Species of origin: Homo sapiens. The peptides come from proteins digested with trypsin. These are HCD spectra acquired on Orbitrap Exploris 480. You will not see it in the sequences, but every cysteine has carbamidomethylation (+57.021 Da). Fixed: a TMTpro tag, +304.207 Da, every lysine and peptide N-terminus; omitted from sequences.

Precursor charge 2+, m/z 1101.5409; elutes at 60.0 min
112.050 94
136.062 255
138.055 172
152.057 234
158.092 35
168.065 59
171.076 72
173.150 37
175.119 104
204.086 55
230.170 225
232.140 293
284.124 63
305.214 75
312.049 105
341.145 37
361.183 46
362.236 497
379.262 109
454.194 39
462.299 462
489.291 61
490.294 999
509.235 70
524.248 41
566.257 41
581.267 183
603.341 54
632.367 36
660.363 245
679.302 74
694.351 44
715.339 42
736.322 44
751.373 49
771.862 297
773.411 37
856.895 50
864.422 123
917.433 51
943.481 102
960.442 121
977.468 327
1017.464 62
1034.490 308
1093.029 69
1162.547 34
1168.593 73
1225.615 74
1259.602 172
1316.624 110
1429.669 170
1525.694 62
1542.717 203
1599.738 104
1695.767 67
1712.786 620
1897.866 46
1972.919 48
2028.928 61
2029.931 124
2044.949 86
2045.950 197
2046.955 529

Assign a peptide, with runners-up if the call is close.
GQP(+15.99)GP(+15.99)P(+15.99)GPQGP(+15.99)P(+15.99)GIGYEGR (prob. 90%)

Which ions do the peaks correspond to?
490.294 b2+ | 1712.786 y17+ | 362.236 b1+ | 462.299 a2+ | 977.468 y9+ | 1034.490 y10+ | 771.862 y15++ | 232.140 y2+ | 660.363 b4+ | 1542.717 y15+ | 581.267 y5+ | 1259.602 y12+ | 1429.669 y14+ | 864.422 y8+ | 960.442 y9-NH3+ | 1316.624 y13+ | 175.119 y1+ | 1599.738 y16+ | 943.481 b7+ | 305.214 cleaved tag | 1225.615 b10+ | 1168.593 b9+ | 171.076 internal P(+15.99)G | 509.235 y10-NH3++ | 1093.029 prec-NH3++ | 1695.767 y17-NH3+ | 284.124 internal P(+15.99)GP(+15.99) | 1017.464 y10-NH3+ | 1525.694 y15-NH3+ | 603.341 b3+ | 856.895 y17++ | 751.373 y7+ | 361.183 y3+ | 694.351 y6+ | 715.339 y14++ | 566.257 internal P(+15.99)P(+15.99)GPQG | 524.248 y4+ | 454.194 internal P(+15.99)GP(+15.99)P(+15.99)G | 341.145 internal GP(+15.99)P(+15.99)G | 773.411 b5+ | 632.367 a4+ | 158.092 y1-NH3+ | 1162.547 y11+

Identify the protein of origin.
Collagen alpha-1(XVIII) chain (COL18A1, P39060), residues 1380 to 1398.

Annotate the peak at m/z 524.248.
What appears at m/z 524.248 is y4+, namely the last 4 residues (YEGR), charge 1+.

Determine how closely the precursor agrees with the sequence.
Theory gives m/z 1101.5410; the error is then -0.1 ppm.

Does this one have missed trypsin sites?
No.